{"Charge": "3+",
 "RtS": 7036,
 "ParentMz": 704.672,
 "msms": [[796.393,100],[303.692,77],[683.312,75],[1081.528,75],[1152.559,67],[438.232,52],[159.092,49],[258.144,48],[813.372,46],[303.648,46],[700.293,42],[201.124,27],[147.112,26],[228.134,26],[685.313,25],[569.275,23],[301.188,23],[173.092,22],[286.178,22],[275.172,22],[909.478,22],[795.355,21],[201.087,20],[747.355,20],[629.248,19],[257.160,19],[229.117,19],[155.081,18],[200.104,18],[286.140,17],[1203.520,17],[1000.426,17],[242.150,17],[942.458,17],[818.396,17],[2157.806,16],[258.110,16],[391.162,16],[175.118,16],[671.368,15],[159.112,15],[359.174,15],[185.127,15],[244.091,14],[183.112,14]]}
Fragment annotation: 147.112 (y1), 173.092 (int EA-CO), 185.127 (int AL), 200.104 (b3), 201.087 (int EA), 201.124 (int DL-CO), 228.134 (int LN), 229.117 (int DL), 244.091 (int AGD), 257.160 (y2-H2O), 258.144 (y2-NH3), 275.172 (y2), 286.140 (int GDL), 359.174 (int LNM), 391.162 (int FAGD), 438.232 (y3), 569.275 (y4), 629.248 (b8), 683.312 (y5), 700.293 (b9), 795.355 (b10-H2O), 796.393 (y6), 813.372 (b10), 909.478 (y7), 1081.528 (y9), 1152.559 (y10), 1203.520 (b14)
Possible peptides: {"GAAGGDEAALFAGDLLNMYQK": 0.99}
Calculated monoisotopic mass: 2110.9994 Da
Share of listed intensity explained: 67%
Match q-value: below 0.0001
Protein: Peptide chain release factor 1 (prfA, Q8DU64)
Measured neutral mass: 2110.994 Da
Order not fixed by the main ion series: G1-A3, G4-A8, G13-D14

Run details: Species sampled: Streptococcus mutans serotype C. Recorded for this sample: material: cytoplasmic membrane; medium: Terleckyj defined medium; genotype: wild type. Digested with trypsin. These spectra were measured on Q Exactive HF.